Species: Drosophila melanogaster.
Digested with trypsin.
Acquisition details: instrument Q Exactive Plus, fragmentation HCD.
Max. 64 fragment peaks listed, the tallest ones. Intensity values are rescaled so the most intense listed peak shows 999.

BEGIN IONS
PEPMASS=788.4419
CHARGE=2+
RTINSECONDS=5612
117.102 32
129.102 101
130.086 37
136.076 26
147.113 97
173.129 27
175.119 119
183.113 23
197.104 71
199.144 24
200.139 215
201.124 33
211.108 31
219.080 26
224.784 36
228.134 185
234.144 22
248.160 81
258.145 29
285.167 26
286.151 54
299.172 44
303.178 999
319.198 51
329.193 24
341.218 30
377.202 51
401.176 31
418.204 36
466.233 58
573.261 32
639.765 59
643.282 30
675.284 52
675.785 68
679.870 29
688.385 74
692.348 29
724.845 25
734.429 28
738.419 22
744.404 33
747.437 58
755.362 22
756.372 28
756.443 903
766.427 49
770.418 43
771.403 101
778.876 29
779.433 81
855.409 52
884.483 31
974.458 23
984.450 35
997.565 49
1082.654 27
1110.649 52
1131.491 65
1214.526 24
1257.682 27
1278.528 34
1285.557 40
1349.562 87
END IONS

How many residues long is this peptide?
A total of 14 residues.

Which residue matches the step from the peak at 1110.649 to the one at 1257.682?
The match is methionine (M) with oxidation: gap 147.033, residue mass 147.035.

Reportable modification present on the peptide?
Yes, this peptide has oxidation on M11.

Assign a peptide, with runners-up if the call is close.
#1 VTPSRTEIIIM[+15.9949]ATK [99%]

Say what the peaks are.
y1-H2O 129.102; y1-NH3 130.086; y1 147.113; a2 173.129; b2-H2O 183.113; b2 201.124; y2 248.160; y3 319.198; b7-H2O^2 377.202; y4 466.233; y12-NH3^2 679.870; y12^2 688.385; p-CH4SO^2 756.443; b7 771.403; p-H2O^2 779.433; b8 884.483; b9 997.565; a10 1082.654; b10 1110.649; b11 1257.682
Probably mixed in: NIAM[+15.9949]M[+15.9949]EYSEVTEK (2+), giving b2 228.134; b3 299.172; y6 692.348; y7 855.409; y8 984.450; y9 1131.491; y10 1278.528; y11 1349.562